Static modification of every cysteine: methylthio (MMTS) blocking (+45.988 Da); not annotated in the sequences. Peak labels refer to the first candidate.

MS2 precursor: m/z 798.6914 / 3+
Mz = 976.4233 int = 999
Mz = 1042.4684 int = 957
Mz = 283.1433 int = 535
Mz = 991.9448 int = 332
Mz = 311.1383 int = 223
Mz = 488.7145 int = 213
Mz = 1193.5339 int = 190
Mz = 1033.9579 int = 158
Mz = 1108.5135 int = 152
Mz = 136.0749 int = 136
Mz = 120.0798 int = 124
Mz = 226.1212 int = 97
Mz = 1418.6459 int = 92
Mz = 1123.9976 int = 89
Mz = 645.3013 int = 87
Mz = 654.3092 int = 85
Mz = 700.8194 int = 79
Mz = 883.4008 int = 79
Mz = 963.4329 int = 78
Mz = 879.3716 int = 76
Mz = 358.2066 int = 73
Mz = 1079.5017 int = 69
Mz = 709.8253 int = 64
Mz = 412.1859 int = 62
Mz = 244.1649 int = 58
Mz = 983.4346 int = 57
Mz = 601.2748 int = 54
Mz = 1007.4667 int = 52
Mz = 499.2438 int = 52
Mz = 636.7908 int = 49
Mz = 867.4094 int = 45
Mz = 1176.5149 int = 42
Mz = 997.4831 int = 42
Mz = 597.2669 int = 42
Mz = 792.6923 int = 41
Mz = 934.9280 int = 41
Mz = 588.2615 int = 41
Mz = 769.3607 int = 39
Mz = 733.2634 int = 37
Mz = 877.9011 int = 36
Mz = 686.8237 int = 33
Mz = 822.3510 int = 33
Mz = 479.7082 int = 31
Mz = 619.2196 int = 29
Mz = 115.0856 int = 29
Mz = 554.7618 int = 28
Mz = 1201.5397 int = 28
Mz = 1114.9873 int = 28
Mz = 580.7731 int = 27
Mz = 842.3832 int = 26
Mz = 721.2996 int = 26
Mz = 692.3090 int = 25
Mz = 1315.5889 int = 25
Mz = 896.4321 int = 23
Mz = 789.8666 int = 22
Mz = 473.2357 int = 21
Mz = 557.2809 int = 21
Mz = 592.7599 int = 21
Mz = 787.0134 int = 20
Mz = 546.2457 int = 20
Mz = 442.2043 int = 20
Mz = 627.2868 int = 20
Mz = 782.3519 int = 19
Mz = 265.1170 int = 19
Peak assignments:
ion	m/z
y2 +PK	244.1649
y3 +N	358.2066
y4 +D	473.2357
y6 +CV	721.2996
y7 +T	822.3510
y8 +G	879.3716
y9 +P	976.4233
y9++	488.7145
y11 +PQ	1201.5397
y11++	601.2748
y12 +N	1315.5889
y15++ +RPD	842.3832
y16++ +A	877.9011
y17++ +N	934.9280
y18++ +G	963.4329
y19++ +G	991.9448
y20++ +T	1042.4684
y21++ +Y	1123.9976
b2 +FY	311.1383
b3 +T	412.1859
b8	867.4094
b10 +PD	1079.5017
b11 +N	1193.5339
b11++	597.2669
b13 +PQ	1418.6459
b13++	709.8253
y9-H2O++	479.7082
y11-NH3++	592.7599
y19-NH3++	983.4346
y20-NH3++	1033.9579
y21-H2O++	1114.9873
b11-NH3	1176.5149
b11-H2O++	588.2615
b12-H2O++	636.7908
b13-H2O++	700.8194
a2	283.1433
precursor-H2O+++	792.6923
internal YT	265.1170
internal PGTCVD	619.2196
F immonium	120.0798
Y immonium	136.0749
Candidates:
1. FYTGGNARPDNPQPGTCVDNPK (secure)
Modified residues: only the fixed ones | Explained intensity: 84% | Bonds covered: 17 of 21 | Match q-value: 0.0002 | Neutral mass: 2393.052 Da | Order not shown by the fragments: P9-D10, P12-Q13, C17-V18, P21-K22

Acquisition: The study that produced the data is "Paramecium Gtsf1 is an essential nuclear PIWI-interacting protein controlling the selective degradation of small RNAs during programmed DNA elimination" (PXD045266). This sample is of Paramecium triaurelia origin. The sample: strain: 51; material: whole cells; time: about 1.5 h before onset of autogamy; extract: anti-FLAG immunoprecipitation. Digestion: trypsin. Instrument: LTQ Orbitrap Elite.